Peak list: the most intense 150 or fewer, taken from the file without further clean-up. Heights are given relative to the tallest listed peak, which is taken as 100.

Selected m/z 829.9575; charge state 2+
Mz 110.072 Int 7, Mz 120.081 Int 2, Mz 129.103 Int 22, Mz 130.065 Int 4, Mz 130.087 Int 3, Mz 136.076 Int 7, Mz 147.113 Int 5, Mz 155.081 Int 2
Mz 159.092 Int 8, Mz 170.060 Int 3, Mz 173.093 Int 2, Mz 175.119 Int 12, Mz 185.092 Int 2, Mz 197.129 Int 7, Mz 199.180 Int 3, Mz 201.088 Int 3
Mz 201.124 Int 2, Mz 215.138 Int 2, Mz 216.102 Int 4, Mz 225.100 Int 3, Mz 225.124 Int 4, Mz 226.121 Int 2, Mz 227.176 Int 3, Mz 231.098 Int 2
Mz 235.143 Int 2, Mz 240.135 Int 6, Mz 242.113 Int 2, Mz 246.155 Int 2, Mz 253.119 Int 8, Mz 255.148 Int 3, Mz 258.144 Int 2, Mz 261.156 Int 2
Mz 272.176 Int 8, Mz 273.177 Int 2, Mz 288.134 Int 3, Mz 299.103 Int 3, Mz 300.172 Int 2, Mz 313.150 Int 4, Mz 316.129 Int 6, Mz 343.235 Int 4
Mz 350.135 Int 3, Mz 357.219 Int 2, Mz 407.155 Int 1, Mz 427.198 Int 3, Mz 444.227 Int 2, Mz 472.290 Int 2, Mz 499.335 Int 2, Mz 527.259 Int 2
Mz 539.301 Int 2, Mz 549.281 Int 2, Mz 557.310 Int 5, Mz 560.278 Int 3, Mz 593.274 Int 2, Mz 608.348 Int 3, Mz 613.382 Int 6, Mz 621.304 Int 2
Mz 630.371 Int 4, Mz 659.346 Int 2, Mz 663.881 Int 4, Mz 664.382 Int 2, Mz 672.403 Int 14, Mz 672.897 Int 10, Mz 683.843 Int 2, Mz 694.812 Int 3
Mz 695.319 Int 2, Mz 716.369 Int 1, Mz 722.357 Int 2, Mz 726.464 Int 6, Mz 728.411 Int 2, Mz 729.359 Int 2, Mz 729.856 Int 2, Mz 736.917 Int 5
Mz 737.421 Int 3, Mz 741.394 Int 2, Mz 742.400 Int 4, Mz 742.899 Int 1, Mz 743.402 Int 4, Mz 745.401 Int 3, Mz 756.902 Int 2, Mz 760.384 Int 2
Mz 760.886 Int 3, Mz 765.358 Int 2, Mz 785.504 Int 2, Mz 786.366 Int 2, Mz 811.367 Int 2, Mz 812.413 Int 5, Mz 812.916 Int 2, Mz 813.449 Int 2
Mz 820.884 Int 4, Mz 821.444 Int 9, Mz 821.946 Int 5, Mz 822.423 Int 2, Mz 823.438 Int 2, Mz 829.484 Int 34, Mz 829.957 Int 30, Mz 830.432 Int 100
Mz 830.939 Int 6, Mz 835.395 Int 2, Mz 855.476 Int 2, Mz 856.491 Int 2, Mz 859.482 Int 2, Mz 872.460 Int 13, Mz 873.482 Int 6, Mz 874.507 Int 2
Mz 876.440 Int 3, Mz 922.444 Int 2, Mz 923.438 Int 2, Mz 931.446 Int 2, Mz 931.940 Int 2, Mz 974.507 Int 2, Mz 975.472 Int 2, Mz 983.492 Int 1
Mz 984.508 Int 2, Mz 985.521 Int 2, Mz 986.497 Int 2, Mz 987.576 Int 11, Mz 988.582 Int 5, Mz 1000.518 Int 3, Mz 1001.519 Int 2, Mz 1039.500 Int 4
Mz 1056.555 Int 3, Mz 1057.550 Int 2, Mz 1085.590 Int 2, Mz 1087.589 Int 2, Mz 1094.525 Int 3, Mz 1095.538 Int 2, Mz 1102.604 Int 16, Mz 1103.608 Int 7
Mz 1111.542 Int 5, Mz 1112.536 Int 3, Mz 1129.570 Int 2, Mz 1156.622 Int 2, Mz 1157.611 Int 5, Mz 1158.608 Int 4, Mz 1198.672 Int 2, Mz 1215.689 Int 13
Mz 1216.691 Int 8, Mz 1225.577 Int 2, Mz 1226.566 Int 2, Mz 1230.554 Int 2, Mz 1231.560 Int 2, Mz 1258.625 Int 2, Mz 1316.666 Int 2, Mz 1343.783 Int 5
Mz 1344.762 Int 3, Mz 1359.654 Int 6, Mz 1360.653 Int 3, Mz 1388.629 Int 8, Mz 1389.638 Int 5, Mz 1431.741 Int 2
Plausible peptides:
- WEKLDNFINRPVK (0.99)
Chemical formula: C77H119N21O20 | Share of listed intensity explained: 30% | Backbone bonds with an ion: 10 of 12 | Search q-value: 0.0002 | Protein match: Bifunctional ligase/repressor BirA (birA, P06709) | Protein positions: 265-277 | Taxon: Escherichia coli | Observed mass: 1657.900 Da | Residues the ladder does not order: N6-F7, P11-V12
Peak assignments: 147.11 y1+, 343.24 y3+, 499.34 y4+, 613.38 y5+, 726.46 y6+, 987.58 y8+, 1102.60 y9+, 1215.69 y10+, 608.35 y10++, 1343.78 y11+, 736.92 y12++, 316.13 b2+, 444.23 b3+, 557.31 b4+, 756.90 b12++, 129.10 y1-H2O+, 130.09 y1-NH3+, 1198.67 y10-NH3+, 663.88 y11-NH3++, 427.20 b3-NH3+, 539.30 b4-H2O+, 288.13 a2+, 821.44 p-NH3++, 829.96 p++, 120.08 F immonium, 159.09 W immonium, 664.38 y11-NH3++ isotope, 737.42 y12++ isotope, 821.95 p-NH3++ isotope, 988.58 y8+ isotope, 1103.61 y9+ isotope, 1216.69 y10+ isotope

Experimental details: Sample organism: Homo sapiens. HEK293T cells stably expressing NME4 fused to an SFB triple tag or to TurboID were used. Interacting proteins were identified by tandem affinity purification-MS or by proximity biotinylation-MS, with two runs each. The sample: strain: HEK293T; material: cells; treatment: bait: NME4. Proteins were digested with trypsin. These are HCD spectra acquired on Q Exactive HF.